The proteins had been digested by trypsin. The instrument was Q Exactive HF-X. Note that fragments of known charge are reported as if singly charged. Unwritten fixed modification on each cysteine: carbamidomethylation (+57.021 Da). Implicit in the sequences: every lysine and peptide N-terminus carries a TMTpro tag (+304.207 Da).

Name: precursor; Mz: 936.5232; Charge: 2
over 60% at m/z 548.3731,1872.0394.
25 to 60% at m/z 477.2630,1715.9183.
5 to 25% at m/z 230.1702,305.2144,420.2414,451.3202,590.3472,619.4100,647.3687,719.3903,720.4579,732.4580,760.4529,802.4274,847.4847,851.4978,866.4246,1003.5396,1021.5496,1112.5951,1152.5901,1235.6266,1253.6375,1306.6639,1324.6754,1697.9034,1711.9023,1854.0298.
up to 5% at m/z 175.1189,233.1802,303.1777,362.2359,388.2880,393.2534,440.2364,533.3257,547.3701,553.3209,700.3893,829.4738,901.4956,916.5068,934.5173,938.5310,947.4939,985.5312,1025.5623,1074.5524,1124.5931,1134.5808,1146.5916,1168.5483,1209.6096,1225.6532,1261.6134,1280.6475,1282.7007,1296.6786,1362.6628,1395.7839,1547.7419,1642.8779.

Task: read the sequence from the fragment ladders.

Precursor m/z 936.5232, charge 2+, neutral mass 1871.032 Da.

y-ion series, C-terminus onward, starting at 19.018 (water plus a proton):
y1 451.3202: +432.3024 = K(+304.21)
y2 548.3731: +97.0529 = P
y3 619.4100: +71.0369 = A
y4 720.4579: +101.0479 = T
y5 851.4978: +131.0399 = M
y6 938.5310: +87.0332 = S
y7 1025.5623: +87.0313 = S
y8 1112.5951: +87.0328 = S
y10 1282.7007: +170.1056 = a gap that could be A + V, or G + L/I
y11 1395.7839: +113.0832 = L/I
Gap from the last y ion to MH+: 476.26 = a gap that could be D + G, after taking off the terminal +304.21

b ions: N-terminus first, starting mass one proton (1.007):
b1 362.2359: +361.2286 = G with the terminal +304.21
b2 477.2630: +115.0271 = D
b3 590.3472: +113.0842 = L/I
b4 647.3687: +57.0215 = G
b5 760.4529: +113.0842 = L/I
b6 847.4847: +87.0318 = S
b7 934.5173: +87.0326 = S
b8 1021.5496: +87.0323 = S
b9 1152.5901: +131.0405 = M
b10 1253.6375: +101.0474 = T
b11 1324.6754: +71.0379 = A
From the last b ion to the whole peptide (MH+ - H2O): 529.35 = a gap that could be K(+304.21) + P

The peptide matched here is GDLGISSSMTAPK; its mass is calculated as 1871.032 Da. The masses do not tell L from I, so that choice is not read from the ladders.

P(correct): 0.99
Interpreted peaks: 305.2144 = tag ion | 362.2359 = b1 | 451.3202 = y1 | 477.2630 = b2 | 548.3731 = y2 | 590.3472 = b3 | 619.4100 = y3 | 647.3687 = b4 | 720.4579 = y4 | 732.4580 = a5 | 760.4529 = b5 | 829.4738 = b6-H2O | 847.4847 = b6 | 851.4978 = y5 | 916.5068 = b7-H2O | 934.5173 = b7 | 938.5310 = y6 | 1003.5396 = b8-H2O | 1021.5496 = b8 | 1025.5623 = y7 | 1112.5951 = y8 | 1124.5931 = a9 | 1134.5808 = b9-H2O | 1152.5901 = b9 | 1235.6266 = b10-H2O | 1253.6375 = b10 | 1282.7007 = y10 | 1296.6786 = a11 | 1306.6639 = b11-H2O | 1324.6754 = b11 | 1395.7839 = y11 | 1872.0394 = prec